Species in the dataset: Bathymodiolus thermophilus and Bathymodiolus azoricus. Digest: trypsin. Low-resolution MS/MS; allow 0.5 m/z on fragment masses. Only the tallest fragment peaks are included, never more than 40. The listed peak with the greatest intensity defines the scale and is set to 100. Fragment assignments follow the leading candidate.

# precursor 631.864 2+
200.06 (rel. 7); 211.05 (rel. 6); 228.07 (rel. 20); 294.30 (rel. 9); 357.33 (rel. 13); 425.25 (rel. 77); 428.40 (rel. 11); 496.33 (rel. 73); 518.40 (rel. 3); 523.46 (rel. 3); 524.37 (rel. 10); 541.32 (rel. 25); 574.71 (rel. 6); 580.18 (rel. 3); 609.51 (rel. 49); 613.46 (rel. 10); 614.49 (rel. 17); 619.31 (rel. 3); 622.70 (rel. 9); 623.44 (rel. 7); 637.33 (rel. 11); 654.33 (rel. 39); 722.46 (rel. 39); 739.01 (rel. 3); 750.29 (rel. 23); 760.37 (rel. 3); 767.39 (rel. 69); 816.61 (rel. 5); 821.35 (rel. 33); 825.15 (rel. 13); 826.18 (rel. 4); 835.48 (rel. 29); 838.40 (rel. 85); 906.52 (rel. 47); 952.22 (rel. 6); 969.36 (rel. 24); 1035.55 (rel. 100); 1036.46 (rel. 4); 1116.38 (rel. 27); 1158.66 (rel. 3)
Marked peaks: 1035.55 [y9] | 838.40 [b8] | 425.25 [y3] | 496.33 [y4] | 767.39 [b7] | 609.51 [y5] | 906.52 [y8] | 722.46 [y6] | 654.33 [b6] | 821.35 [b8-NH3] | 835.48 [y7] | 1116.38 [b10] | 541.32 [b5] | 969.36 [b9] | 750.29 [b7-NH3] | 228.07 [b2] | 357.33 [b3] | 428.40 [b4] | 637.33 [b6-NH3] | 524.37 [b5-NH3] | 294.30 [y2] | 622.70 [prec-H2O++] | 200.06 [a2] | 574.71 [y10++] | 211.05 [b2-NH3] | 1036.46 [y9 isotope] | 518.40 [y9++]
Proposed sequence: NLEALLIAMFK
How sure: near certain
Modified residues: none | Explained intensity: 91% | Bond coverage: 10 of 10 | Stretches of unproven order: none